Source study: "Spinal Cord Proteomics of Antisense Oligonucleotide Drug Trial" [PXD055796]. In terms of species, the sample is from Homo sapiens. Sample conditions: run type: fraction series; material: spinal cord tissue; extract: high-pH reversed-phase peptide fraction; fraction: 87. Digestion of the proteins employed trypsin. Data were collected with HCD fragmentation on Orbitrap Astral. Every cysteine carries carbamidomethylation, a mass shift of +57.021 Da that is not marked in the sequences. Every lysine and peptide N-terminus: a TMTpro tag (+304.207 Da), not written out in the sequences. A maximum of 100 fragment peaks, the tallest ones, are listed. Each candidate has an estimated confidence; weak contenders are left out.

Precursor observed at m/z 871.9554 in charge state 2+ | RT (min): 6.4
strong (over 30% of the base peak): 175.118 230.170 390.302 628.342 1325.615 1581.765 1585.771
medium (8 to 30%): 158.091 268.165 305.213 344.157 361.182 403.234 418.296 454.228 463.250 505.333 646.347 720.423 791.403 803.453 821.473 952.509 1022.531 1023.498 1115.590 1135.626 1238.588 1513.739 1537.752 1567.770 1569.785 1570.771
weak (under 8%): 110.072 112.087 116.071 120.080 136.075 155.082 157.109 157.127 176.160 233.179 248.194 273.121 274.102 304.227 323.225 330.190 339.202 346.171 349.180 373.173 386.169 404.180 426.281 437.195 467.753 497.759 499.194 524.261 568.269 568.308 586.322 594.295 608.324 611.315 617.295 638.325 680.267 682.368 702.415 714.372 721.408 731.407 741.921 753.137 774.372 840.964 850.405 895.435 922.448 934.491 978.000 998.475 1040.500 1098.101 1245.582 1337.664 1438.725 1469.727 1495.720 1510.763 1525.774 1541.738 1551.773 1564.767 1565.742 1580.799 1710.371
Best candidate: LSGGTTMYPGIADR, very strong, 99%
Elemental formula: C69[13C]7H124N18[15N]2O24S; Backbone bonds with an ion: 8 of 13; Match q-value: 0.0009; Precursor neutral mass: 1741.896 Da; Order taken from the database: G3-T5, P9-I11, A12-D13
Ions assigned: 112.087 immonium R-17, 136.075 immonium Y, 157.109 y1-18, 158.091 y1-17, 175.118 y1, 268.165 int PGI, 273.121 y2-17, 305.213 cleaved tag, 339.202 int PGIA, 344.157 y3-17, 361.182 y3, 390.302 a1, 418.296 b1, 454.228 int PGIAD, 505.333 b2, 611.315 y6-17, 628.342 y6, 702.415 b5-18, 720.423 b5, 774.372 y7-17, 791.403 y7, 803.453 b6-18, 821.473 b6, 922.448 y8, 934.491 b7-18, 952.509 b7, 1023.498 y9, 1115.590 b8, 1238.588 y12, 1325.615 y13